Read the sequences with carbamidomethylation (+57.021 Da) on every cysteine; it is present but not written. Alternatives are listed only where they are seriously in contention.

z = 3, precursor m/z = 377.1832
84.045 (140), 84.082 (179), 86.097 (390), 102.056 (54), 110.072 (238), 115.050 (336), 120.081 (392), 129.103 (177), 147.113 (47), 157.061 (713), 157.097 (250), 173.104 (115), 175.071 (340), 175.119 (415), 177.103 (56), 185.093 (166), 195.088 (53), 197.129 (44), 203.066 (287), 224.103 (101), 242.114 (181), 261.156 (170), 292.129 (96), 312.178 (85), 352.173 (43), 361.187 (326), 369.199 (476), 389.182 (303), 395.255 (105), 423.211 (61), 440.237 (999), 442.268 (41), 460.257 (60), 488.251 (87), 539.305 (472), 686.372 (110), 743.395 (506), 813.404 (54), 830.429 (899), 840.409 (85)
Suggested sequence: SDPSGFVAGHR
Probability: 99%
Alternatives: none found
Modifications: none; Chemical formula: C48H72N16O16; Intensity explained: 69%; Cleavages seen: 9 of 10; Protein match: Proteasome subunit alpha type-6 (A0A3Q0KVA6); Position in protein: 156-166; Neutral mass: 1128.528 Da; Residues the ladder does not order: S1-D2
Annotation: {"110.072": "imm(H)", "120.081": "imm(F)", "157.097": "int PS-CO", "175.071": "a2", "175.119": "y1", "185.093": "int PS", "195.088": "int GH", "203.066": "b2", "224.103": "int PSG-H2O", "242.114": "int PSG", "292.129": "int SGF", "312.178": "y2", "352.173": "y3-NH3", "369.199": "y3", "389.182": "int PSGF", "423.211": "y4-NH3", "440.237": "y4", "488.251": "int PSGFV", "539.305": "y5", "686.372": "y6", "743.395": "y7", "813.404": "y8-NH3", "830.429": "y8"}

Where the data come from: Sample source (organism): Schistosoma mansoni. The sample: material: esophageal fragment; time: adult, 45 days after mouse infection. Enzymatic digestion was performed using trypsin.